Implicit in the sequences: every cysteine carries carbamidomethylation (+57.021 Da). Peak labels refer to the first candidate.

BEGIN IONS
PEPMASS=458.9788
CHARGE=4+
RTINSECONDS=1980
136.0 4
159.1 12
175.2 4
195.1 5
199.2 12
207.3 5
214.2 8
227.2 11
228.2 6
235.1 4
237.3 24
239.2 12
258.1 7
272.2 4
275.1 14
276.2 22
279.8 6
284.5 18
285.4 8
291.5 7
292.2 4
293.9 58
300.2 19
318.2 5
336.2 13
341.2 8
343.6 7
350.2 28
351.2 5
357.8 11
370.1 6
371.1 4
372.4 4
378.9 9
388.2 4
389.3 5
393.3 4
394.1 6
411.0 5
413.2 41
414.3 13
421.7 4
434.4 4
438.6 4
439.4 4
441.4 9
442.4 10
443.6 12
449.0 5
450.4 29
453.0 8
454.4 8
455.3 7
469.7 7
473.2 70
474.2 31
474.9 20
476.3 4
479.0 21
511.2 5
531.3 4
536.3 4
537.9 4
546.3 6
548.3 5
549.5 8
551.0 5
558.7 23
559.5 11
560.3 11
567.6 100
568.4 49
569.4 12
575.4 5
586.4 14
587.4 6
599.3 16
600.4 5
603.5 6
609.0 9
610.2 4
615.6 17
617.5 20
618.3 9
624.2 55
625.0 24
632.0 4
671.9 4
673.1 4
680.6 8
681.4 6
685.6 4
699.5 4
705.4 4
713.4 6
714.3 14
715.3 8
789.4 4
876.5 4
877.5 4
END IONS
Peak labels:
- 175.2: y1 +R
- 276.2: y2 +T
- 413.2: y3 +H
- 599.3: y4 +W
- 300.2: y4^2
- 714.3: y5 +N(deam)
- 357.8: y5^2
- 877.5: y6 +Y
- 474.9: y7^2 +A
- 567.6: y9^2 +GE
- 624.2: y10^2 +L
- 239.2: b2 +HT
- 336.2: b3 +P
- 473.2: b4 +H
- 237.3: b4^2
- 586.4: b5 +L
- 293.9: b5^2
- 699.5: b6 +L
- 350.2: b6^2
- 443.6: b8^2 +GE
- 479.0: b9^2 +A
- 560.3: b10^2 +Y
- 258.1: y2-H2O
- 609.0: b11-H2O^2
- 378.9: b7^2 or y9^3
- 159.1: W immonium
- 414.3: y3 13C
- 587.4: b5 13C
- 600.4: y4 13C
- 715.3: y5 13C
Proposed peptide: HTPHLLGEAYN(deam)WHTR (probable)
Chemical formula: C83H117N25O23
Calculated mass: 1831.8754 Da
Observed mass: 1831.886 Da
Order not fixed by the main ion series: H1-T2, G7-E8

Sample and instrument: The specimen is from Cutibacterium granulosum DSM 20700. Protein digestion was performed with trypsin. Precursors were fragmented using CID; instrument: Orbitrap Fusion Lumos. Fragments were measured at unit resolution, so match them within 0.5 m/z.